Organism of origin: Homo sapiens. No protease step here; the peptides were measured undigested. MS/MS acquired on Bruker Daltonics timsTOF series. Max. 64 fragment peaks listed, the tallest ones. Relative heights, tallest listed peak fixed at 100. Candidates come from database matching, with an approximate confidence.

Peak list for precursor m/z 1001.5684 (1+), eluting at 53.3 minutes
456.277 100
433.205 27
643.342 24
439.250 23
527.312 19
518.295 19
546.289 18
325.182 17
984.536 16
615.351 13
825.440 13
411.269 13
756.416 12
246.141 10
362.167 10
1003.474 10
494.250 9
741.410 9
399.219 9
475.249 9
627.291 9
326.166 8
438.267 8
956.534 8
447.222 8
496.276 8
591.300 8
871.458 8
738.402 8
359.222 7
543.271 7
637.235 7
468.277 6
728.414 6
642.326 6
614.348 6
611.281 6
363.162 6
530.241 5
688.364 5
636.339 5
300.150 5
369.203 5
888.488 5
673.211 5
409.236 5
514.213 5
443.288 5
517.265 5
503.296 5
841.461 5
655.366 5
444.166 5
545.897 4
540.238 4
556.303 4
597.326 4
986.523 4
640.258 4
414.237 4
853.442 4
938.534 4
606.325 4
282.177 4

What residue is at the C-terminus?
Leucine or isoleucine (L/I)

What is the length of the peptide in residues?
It has 9 residues.

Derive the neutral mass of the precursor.
By the relation M = (m/z − 1.00728) × 1, M is 1000.561 Da.

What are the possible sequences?
IFVDAPLNI
Estimated confidence: confident, 99%

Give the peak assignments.
m/z 246.141: y2
m/z 282.177: int. APL
m/z 325.182: int. PLN
m/z 359.222: y3
m/z 362.167: int. FVD
m/z 433.205: int. FVDA
m/z 438.267: y4-H2O
m/z 439.250: y4-NH3
m/z 456.277: y4
m/z 475.249: b4
m/z 518.295: a5
m/z 527.312: y5
m/z 546.289: b5
m/z 615.351: a6
m/z 642.326: y6
m/z 643.342: b6
m/z 738.402: b7-H2O
m/z 741.410: y7
m/z 756.416: b7
m/z 853.442: b8-NH3
m/z 871.458: y8-NH3
m/z 888.488: y8
m/z 984.536: prec-NH3

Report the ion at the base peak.
The ion y4 accounts for m/z 456.277: the last 4 residues (PLNI), charge 1+.